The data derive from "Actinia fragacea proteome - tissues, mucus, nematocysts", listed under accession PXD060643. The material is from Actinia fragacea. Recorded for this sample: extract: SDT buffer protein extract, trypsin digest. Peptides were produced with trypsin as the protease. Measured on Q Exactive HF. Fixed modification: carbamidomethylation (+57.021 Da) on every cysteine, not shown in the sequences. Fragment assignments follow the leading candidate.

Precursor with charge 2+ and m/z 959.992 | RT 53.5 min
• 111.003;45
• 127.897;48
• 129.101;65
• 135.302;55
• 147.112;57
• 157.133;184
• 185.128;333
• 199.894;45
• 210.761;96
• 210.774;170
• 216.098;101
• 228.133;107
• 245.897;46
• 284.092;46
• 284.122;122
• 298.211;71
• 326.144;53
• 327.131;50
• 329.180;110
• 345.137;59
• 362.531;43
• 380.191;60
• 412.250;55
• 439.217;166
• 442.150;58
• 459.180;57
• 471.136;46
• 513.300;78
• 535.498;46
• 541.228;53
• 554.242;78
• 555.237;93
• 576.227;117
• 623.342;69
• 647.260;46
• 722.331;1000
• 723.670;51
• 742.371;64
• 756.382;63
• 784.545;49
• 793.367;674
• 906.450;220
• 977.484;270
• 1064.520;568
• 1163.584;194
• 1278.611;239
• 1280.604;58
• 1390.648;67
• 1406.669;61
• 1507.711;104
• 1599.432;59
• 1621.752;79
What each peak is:
m/z 147.112: y1 +K
m/z 439.217: y3 +YE
m/z 554.242: y4 +D
m/z 722.331: y6 +PA
m/z 793.367: y7 +A
m/z 906.450: y8 +I
m/z 977.484: y9 +A
m/z 1064.520: y10 +S
m/z 1163.584: y11 +V
m/z 1278.611: y12 +D
m/z 1406.669: y13 +Q
m/z 1507.711: y14 +T
m/z 1621.752: y15 +N
m/z 185.128: b2 +AI
m/z 298.211: b3 +L
m/z 412.250: b4 +N
m/z 513.300: b5 +T
m/z 756.382: b7 +QD
m/z 129.101: y1-H2O
m/z 623.342: b6-H2O
m/z 157.133: a2
m/z 216.098: NT internal
m/z 228.133: LN internal
m/z 284.122: PAD internal
m/z 329.180: LNT internal
m/z 345.137: TQD internal
m/z 459.180: NTQD internal
m/z 576.227: PADYE internal
Possible sequences: {"AILNTQDVSAIAPADYEK": 0.99}
Mods: none; Chemical formula: C84H135N21O30; Intensity explained: 79%; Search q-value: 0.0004; Cleavage: one end was not made by the enzyme